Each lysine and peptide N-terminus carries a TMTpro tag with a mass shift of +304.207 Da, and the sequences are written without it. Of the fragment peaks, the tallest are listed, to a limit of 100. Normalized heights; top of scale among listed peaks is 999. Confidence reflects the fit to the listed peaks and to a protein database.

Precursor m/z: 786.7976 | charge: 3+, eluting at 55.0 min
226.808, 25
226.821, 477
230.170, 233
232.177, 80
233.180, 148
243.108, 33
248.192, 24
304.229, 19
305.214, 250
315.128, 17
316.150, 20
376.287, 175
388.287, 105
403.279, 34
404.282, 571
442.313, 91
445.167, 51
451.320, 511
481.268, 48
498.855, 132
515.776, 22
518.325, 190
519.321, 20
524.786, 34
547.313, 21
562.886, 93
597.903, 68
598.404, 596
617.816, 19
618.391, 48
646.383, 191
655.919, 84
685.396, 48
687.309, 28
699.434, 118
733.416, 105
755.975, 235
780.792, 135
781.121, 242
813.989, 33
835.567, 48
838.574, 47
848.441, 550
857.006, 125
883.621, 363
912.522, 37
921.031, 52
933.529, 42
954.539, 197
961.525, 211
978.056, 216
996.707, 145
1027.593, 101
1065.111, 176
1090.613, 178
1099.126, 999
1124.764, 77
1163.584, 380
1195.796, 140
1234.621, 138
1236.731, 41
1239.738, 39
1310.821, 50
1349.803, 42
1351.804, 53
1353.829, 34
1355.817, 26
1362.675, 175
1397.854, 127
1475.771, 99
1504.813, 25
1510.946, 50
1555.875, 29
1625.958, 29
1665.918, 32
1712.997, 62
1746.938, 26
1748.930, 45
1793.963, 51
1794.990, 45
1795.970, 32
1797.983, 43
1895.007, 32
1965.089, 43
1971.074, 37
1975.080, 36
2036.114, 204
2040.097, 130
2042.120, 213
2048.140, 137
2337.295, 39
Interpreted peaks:
451.320 y1
883.621 y2
442.313 y2++
996.707 y3
498.855 y3++
1124.764 y4
562.886 y4++
1195.796 y5
598.404 y5++
1310.821 y6
655.919 y6++
1397.854 y7
699.434 y7++
1510.946 y8
755.975 y8++
1625.958 y9
1712.997 y10
857.006 y10++
921.031 y11++
978.056 y12++
404.282 b1
518.325 b2
646.383 b3
733.416 b4
848.441 b5
961.525 b6
1163.584 b8
1234.621 b9
1362.675 b10
1475.771 b11
954.539 b12++
912.522 y11-NH3++
376.287 a1
618.391 a3
933.529 a6
780.792 parent-H2O+++
781.121 parent-NH3+++
243.108 internal NQ
315.128 internal DAQ
316.150 internal SDI
445.167 internal NQSD
305.214 cleaved tag
Peptide: VNQSDISDAQIKK, 99%
Mods: only the fixed ones | Elemental formula: C84[13C]21H179N21[15N]6O32 | Intensity explained: 62% | Cleavages seen: 12 of 12 | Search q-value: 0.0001 | Order taken from the database: none

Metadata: The peptides come from proteins digested with trypsin. MS/MS acquired on Orbitrap Fusion Lumos.